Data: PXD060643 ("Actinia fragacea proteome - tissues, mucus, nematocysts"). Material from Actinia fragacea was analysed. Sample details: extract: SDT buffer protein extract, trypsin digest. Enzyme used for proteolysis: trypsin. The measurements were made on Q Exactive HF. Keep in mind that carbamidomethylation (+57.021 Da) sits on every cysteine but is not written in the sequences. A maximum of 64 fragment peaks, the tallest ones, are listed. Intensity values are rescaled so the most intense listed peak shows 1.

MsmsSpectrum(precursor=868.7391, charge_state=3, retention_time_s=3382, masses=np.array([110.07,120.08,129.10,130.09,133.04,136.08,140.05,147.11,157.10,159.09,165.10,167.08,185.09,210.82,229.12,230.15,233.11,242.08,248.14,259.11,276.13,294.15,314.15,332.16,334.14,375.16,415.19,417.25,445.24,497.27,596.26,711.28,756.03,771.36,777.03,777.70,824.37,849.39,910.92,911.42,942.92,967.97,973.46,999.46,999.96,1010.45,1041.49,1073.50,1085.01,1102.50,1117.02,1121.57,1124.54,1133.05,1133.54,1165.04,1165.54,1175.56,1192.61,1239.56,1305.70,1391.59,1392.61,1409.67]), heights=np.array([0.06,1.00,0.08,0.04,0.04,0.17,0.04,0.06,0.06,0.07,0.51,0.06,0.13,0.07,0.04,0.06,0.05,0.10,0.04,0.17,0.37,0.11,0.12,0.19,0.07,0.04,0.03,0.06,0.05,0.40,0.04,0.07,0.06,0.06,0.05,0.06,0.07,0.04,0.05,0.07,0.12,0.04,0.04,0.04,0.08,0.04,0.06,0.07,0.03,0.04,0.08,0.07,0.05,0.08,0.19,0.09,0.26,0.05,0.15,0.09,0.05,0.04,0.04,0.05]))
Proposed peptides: {"FQPSFLGMESAGIHETTYNSIM[Oxidation]K": "90%"}
PTMs: oxidation on M22
Molecular formula: C115H174N28O37S2
Calculated monoisotopic mass: 2603.2036 Da
Share of listed intensity explained: 54%
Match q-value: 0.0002
Protein match: Actin, cytoplasmic-like (LOC116305986, A0A6P8IXP3)
Residues: 263-285
Cleavage: one end was not made by the enzyme
Labelled peaks:
110.07	Imm-H
120.08	Imm-F
129.10	y1-H2O
130.09	y1-NH3
136.08	Imm-Y
147.11	y1
230.15	y2-CH4SO
248.14	a2
259.11	b2-NH3
276.13	b2
294.15	y2
314.15	internal-PSF-H2O
332.16	internal-PSF
445.24	internal-PSFL
771.36	y6
777.03	y21(3+)
910.92	y17-CH4SO(2+)
911.42	y17-CH4SO(2+) iso1
942.92	y17(2+)
973.46	y8
999.46	y18(2+)
999.96	y18(2+) iso1
1102.50	y9
1133.05	y21-CH4SO(2+)
1133.54	y21-CH4SO(2+) iso1
1165.04	y21(2+)
1175.56	y10-CH4SO
1239.56	y10
1409.67	y12